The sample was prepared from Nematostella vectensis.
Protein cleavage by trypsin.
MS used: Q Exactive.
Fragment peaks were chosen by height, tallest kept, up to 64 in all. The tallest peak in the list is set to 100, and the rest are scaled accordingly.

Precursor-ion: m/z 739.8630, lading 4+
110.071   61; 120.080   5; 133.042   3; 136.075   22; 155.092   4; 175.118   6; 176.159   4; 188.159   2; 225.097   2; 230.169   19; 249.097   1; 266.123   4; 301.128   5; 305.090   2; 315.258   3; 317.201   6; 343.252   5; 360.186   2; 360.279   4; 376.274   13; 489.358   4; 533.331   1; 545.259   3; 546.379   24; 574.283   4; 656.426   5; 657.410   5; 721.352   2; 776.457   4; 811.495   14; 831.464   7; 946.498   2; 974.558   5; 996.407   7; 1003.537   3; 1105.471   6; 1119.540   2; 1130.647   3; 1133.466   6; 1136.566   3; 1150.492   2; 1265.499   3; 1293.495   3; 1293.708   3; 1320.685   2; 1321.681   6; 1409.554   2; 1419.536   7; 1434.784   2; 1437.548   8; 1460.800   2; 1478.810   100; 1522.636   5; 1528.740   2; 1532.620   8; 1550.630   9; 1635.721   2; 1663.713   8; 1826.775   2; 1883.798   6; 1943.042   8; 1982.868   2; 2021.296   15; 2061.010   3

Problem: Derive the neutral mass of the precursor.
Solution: The value is 2955.423 Da, the product of (m/z − 1.00728) and 4.

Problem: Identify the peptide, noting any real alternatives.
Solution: (+229.16)-SPC(+57.02)FC(+57.02)DHC(+57.02)GSLLYGVYHQGLK(+229.16)
Confidence: confident

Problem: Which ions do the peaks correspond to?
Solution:
Imm-H	110.071
Imm-F	120.080
Imm-C(cam)	133.042
Imm-Y	136.075
intact tag	230.169
int. HQ	266.123
int. YH	301.128
int. C(+57.02)GS	305.090
b(1)	317.201
y(1)	376.274
y(2)	489.358
y(3)	546.379
b(3)	574.283
y(4)-H2O	656.426
y(4)-NH3	657.410
b(4)	721.352
y(5)	811.495
y(6)	974.558
b(6)	996.407
a(7)	1105.471
y(8)	1130.647
b(7)	1133.466
a(8)	1265.499
b(8)	1293.495
y(9)	1293.708
a(10)	1409.554
b(10)-H2O	1419.536
b(10)	1437.548
a(11)	1522.636
b(11)-H2O	1532.620
b(11)	1550.630
a(12)	1635.721
b(12)	1663.713
b(13)	1826.775
b(14)	1883.798
b(15)	1982.868

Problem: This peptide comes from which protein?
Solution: protein kinase C (NEMVEDRAFT_v1g93932, A7RUL8), residues 12 to 32.

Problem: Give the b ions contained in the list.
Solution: b1, b3, b4, b6, b7, b8, b10, b11, b12, b13, b14 and b15.